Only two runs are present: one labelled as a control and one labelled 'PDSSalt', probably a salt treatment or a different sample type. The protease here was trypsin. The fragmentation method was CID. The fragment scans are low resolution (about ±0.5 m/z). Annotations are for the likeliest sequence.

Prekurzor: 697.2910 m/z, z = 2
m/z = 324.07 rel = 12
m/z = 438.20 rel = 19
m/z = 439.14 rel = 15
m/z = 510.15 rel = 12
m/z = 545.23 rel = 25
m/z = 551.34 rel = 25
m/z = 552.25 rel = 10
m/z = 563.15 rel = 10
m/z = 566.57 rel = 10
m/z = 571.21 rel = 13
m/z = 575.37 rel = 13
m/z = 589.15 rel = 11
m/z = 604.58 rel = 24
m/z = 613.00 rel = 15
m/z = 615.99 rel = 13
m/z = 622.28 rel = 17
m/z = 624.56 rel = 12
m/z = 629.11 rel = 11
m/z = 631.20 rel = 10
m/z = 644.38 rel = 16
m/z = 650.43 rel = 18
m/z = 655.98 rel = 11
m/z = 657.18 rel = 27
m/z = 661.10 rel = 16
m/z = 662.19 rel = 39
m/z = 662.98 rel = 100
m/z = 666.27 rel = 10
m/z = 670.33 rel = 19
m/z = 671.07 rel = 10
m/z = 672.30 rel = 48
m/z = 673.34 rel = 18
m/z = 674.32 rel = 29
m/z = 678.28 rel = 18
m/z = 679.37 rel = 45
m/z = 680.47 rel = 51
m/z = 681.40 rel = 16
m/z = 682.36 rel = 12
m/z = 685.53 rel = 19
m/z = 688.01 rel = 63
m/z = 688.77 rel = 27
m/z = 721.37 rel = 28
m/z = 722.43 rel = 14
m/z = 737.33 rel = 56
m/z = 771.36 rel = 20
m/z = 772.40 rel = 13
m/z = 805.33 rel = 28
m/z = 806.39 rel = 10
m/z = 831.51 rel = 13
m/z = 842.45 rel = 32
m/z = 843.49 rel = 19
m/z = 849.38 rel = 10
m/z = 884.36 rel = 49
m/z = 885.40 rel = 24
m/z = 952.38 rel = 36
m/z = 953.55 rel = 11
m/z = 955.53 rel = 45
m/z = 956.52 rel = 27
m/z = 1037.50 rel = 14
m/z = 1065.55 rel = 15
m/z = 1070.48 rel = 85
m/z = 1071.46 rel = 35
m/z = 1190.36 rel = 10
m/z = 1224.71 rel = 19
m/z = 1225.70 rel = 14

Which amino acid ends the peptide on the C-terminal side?
Lysine (K)

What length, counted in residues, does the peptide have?
It has 12 residues.

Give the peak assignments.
{"1070.48": "y10", "688.01": "prec-H2O 2+", "737.33": "y7", "884.36": "y8", "955.53": "y9", "1071.46": "y10 iso1", "657.18": "b5", "956.52": "y9 iso1", "545.23": "y5-H2O", "885.40": "y8 iso1", "650.43": "y6", "439.14": "b3", "615.99": "y11 2+", "510.15": "b4", "324.07": "b2", "563.15": "y5", "1190.36": "b10"}

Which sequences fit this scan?
YC[Carbamidomethyl]DAFSSMVEGK
Confidence: 99%
Could also be: none found

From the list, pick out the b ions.
b2, b3, b4, b5 and b10.

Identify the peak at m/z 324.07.
The identity of the m/z 324.07 peak is b2: the first 2 residues (YC), charge 1+.

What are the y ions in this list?
y5, y6, y7, y8, y9, y10 and y11.